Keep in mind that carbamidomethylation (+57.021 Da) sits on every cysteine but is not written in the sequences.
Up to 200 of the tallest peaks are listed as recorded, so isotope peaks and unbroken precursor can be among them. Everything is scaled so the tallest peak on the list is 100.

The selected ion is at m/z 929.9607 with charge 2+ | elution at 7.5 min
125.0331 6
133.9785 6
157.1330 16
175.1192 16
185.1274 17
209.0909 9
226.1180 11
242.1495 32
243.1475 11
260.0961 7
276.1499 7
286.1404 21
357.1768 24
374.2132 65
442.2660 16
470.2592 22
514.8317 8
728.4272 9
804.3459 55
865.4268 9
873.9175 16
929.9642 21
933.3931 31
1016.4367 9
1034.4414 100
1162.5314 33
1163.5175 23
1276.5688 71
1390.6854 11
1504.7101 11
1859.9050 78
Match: LAGLDINKTEGEEDAQR (0.99)
Chemical formula: C76H127N23O31 | Backbone bonds with an ion: 11 of 16 | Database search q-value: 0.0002 | Precursor neutral mass: 1857.907 Da
Peak assignments: 157.1330 is a2+, 175.1192 is y1+, 185.1274 is b2+, 242.1495 is b3+, 286.1404 is GLD internal, 357.1768 is AGLD internal, 374.2132 is y3+, 442.2660 is a5+, 470.2592 is b5+, 804.3459 is y7+, 929.9642 is precursor++, 933.3931 is y8+, 1016.4367 is y9-H2O+, 1034.4414 is y9+, 1162.5314 is y10+, 1276.5688 is y11+, 1504.7101 is y13+

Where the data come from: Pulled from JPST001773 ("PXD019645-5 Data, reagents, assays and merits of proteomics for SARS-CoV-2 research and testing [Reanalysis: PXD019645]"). Digestion: trypsin. Tandem mass spectra were obtained on Orbitrap Fusion Lumos.